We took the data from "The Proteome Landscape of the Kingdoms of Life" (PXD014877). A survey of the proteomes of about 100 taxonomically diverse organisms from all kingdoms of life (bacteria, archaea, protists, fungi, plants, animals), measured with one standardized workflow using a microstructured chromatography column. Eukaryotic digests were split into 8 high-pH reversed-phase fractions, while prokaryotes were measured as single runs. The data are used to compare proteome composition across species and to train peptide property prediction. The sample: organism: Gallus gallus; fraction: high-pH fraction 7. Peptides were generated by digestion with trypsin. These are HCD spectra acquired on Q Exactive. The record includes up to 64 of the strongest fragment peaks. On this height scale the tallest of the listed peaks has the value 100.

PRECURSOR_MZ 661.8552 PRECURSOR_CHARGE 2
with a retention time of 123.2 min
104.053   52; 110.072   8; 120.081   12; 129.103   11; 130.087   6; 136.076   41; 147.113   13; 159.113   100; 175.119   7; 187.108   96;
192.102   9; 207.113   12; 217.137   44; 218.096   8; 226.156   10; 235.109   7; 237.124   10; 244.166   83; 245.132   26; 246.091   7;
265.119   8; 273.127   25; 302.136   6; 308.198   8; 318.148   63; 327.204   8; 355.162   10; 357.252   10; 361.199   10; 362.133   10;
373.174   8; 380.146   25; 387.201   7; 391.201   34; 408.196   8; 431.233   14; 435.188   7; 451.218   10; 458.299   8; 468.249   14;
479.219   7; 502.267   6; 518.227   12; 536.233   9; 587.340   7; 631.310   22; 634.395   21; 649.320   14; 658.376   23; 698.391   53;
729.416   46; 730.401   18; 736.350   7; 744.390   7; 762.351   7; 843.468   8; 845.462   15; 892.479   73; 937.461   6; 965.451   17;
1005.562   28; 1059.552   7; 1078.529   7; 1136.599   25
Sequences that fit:
  SVMLYAAETIPK	0.99
Error: +0.5 ppm | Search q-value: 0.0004 | Order taken from the database: S1-V2
Ions assigned:
m/z 104.053: Imm-M
m/z 129.103: y1-H2O
m/z 130.087: y1-NH3
m/z 136.076: Imm-Y
m/z 147.113: y1
m/z 159.113: a2
m/z 187.108: b2
m/z 207.113: internal-YA-CO
m/z 217.137: internal-ML-CO
m/z 226.156: y2-H2O
m/z 235.109: internal-YA
m/z 244.166: y2
m/z 245.132: internal-ML
m/z 302.136: internal-AET
m/z 318.148: b3
m/z 357.252: y3
m/z 373.174: internal-AAET
m/z 408.196: internal-MLY
m/z 431.233: b4
m/z 435.188: internal-YAAE
m/z 458.299: y4
m/z 587.340: y5
m/z 658.376: y6
m/z 729.416: y7
m/z 892.479: y8
m/z 1005.562: y9
m/z 1136.599: y10